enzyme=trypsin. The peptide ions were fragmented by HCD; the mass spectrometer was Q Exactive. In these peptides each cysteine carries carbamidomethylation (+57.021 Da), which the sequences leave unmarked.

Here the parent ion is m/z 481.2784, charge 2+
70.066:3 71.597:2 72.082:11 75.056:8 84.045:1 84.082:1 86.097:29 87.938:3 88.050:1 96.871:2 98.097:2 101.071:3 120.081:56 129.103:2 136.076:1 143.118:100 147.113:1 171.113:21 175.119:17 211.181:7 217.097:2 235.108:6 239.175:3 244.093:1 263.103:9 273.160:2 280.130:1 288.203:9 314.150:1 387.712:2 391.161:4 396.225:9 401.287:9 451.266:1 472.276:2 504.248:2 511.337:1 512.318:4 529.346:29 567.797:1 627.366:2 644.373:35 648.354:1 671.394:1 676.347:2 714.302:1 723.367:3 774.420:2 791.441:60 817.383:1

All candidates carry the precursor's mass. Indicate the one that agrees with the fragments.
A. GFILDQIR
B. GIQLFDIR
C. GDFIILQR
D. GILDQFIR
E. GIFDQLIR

Which one? E, GIFDQLIR. The matched b and y ions number 3 for A, 5 for B, 2 for C, 5 for D and 8 for E.

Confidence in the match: 99%
Peak annotations: 175.119 y1; 288.203 y2; 401.287 y3; 529.346 y4; 644.373 y5; 791.441 y6; 396.225 y6++; 171.113 b2; 511.337 y4-H2O; 512.318 y4-NH3; 774.420 y6-NH3; 387.712 y6-NH3++; 143.118 a2; 472.276 parent-H2O++; 235.108 int. FD-CO; 244.093 int. DQ; 263.103 int. FD; 391.161 int. FDQ; 504.248 int. IFDQ; 84.045 Q-NH3 immonium; 86.097 L/I immonium; 101.071 Q immonium; 120.081 F immonium